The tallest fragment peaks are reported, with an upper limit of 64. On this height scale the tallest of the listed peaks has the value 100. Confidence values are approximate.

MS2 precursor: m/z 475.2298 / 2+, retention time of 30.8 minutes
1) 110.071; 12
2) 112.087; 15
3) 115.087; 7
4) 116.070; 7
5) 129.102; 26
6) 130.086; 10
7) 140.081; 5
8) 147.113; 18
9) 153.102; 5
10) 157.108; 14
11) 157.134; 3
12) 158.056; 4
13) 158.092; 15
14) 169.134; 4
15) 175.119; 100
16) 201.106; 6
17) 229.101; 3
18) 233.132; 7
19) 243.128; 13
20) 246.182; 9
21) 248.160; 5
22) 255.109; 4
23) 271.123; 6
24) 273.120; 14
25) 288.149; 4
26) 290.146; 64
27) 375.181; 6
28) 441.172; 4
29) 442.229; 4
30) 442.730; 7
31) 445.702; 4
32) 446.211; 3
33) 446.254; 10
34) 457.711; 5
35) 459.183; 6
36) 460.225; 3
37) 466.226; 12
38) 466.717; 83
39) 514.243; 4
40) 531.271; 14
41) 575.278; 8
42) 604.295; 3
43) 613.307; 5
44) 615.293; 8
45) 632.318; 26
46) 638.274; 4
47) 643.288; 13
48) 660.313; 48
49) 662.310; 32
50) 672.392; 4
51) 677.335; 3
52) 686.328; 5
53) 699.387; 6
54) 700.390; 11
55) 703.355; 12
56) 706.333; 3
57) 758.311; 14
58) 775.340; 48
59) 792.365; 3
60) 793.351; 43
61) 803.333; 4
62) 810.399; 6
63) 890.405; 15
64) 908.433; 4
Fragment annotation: 175.12 = y1 +R, 290.15 = y2 +D, 575.28 = y5 +VGE, 662.31 = y6 +S, 793.35 = y7 +M, 288.15 = b2 +RM, 375.18 = b3 +S, 531.27 = b5 +VG, 660.31 = b6 +E, 775.34 = b7 +D, 157.11 = y1-H2O, 158.09 = y1-NH3, 273.12 = y2-NH3, 459.18 = y4-NH3, 271.12 = b2-NH3, 514.24 = b5-NH3, 643.29 = b6-NH3, 758.31 = b7-NH3, 632.32 = a6, 466.23 = prec-H2O^2, 466.72 = prec-NH3^2, 112.09 = R-NH3 immonium
Suggested sequence: RMSVGEDR
Conf.: 99%
Precursor error: +0.4 ppm
Explained intensity: 67%
Bonds covered: 6 of 7
Stretches of unproven order: V4-G5

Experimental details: Peptides were generated by digestion with trypsin. Instrument: Orbitrap Exploris 480; fragmentation: HCD.